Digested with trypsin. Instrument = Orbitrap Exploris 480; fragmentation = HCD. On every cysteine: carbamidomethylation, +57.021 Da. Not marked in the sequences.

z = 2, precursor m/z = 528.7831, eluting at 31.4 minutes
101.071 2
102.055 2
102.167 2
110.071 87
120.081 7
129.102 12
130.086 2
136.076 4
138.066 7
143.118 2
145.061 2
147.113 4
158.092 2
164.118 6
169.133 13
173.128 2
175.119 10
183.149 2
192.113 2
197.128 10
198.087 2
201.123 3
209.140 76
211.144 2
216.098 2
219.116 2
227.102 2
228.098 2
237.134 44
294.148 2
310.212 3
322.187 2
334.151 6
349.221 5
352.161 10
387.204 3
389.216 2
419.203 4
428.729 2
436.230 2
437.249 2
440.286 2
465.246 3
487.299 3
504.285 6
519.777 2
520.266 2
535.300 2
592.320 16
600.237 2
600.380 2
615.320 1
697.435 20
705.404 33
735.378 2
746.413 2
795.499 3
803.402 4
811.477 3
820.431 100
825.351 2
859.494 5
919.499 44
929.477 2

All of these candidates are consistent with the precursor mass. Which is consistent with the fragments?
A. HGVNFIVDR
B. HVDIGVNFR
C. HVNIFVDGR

HVDIGVNFR, labeled B.

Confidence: 99%
Annotation: 110.071 immonium H, 120.081 immonium F, 158.092 y1-NH3, 175.119 y1, 209.140 a2, 237.134 b2, 322.187 y2, 334.151 b3-H2O, 352.161 b3, 419.203 y3-NH3, 436.230 y3, 437.249 a4, 465.246 b4, 519.777 precursor-H2O++, 520.266 precursor-NH3++, 535.300 y4, 592.320 y5, 705.404 y6, 735.378 b7, 803.402 y7-NH3, 820.431 y7, 919.499 y8